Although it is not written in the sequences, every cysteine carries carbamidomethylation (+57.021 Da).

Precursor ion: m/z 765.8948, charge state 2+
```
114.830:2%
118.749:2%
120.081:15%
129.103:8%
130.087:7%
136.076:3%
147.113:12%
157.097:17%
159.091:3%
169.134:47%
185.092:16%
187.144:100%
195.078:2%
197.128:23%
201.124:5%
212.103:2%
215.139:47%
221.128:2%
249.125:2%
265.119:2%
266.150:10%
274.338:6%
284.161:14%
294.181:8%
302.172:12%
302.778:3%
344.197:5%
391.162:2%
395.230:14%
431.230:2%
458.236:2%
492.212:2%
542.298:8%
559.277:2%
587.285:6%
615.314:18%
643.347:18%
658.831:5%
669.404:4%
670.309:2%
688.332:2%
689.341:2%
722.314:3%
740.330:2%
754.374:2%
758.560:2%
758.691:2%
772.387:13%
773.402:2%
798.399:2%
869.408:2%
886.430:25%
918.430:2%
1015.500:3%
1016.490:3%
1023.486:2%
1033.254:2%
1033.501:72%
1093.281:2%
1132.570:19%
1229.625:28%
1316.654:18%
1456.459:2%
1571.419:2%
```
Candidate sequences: {"TLSPVFNETFTFK": "secure"}
Modified residues: none
Formula: C73H107N15O21
Theoretical neutral mass: 1529.7766 Da
Precursor error: -1.0 ppm
Intensity explained: 82%
Bond coverage: 11 of 12
Protein: Synaptotagmin 1 (Syt1, P21521)
Residues: 252-264
Species: Drosophila melanogaster
Order taken from the database: T1-L2
Peak identities: 147.113 y1 +K | 294.181 y2 +F | 395.230 y3 +T | 542.298 y4 +F | 643.347 y5 +T | 772.387 y6 +E | 886.430 y7 +N | 1033.501 y8 +F | 1132.570 y9 +V | 1229.625 y10 +P | 615.314 y10++ | 1316.654 y11 +S | 658.831 y11++ | 215.139 b2 +TL | 302.172 b3 +S | 129.103 y1-H2O | 130.087 y1-NH3 | 754.374 y6-H2O | 869.408 y7-NH3 | 197.128 b2-H2O | 284.161 b3-H2O | 187.144 a2 | 157.097 int SP-CO | 185.092 int SP | 201.124 int LS | 221.128 int TF-CO | 249.125 int TF | 344.197 int PVF | 391.162 int FNE | 431.230 int SPVF | 492.212 int FNET | 587.285 int PVFNE | 688.332 int PVFNET | 120.081 F immonium

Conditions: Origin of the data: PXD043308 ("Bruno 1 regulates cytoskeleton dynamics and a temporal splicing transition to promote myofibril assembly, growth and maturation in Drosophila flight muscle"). The sample under study is from Drosophila melanogaster. The protease used was trypsin. Instrument: Q Exactive HF, HCD.